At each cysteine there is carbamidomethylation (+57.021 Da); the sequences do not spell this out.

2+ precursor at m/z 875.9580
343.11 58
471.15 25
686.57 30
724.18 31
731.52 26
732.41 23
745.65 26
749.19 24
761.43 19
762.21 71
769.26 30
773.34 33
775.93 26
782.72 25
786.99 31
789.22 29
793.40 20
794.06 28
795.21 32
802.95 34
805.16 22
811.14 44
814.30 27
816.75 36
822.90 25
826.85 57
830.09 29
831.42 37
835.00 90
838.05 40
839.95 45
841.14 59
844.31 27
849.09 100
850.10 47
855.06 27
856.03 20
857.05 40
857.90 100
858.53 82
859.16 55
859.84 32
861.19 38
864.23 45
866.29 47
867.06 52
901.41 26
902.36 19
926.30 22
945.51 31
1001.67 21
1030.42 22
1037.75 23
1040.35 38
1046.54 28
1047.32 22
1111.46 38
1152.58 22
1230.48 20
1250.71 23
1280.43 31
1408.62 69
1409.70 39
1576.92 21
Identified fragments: y3 or b4 = 343.11, y4 = 471.15, y14-18^2 = 731.52, precursor-18^2 = 867.06, y9 = 1040.35, y10 = 1111.46, b11 = 1152.58, b13 = 1280.43, y13 = 1408.62, y13 13C = 1409.70
Putative peptide: ALSALLAAYYDAGQPAR (confidence 95%)
PTMs: none; Precursor mass error: -2.0 ppm; Intensity explained: 17%; Bond coverage: 5 of 16; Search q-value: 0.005; Precursor neutral mass: 1749.901 Da; Stretches of unproven order: A1-A4, L5-A7, Y9-D11, A12-G13, Q14-R17

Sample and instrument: The proteins underwent trypsin digestion. Ion dissociation was performed by CID. Expect fragment mass errors of up to 0.5 m/z.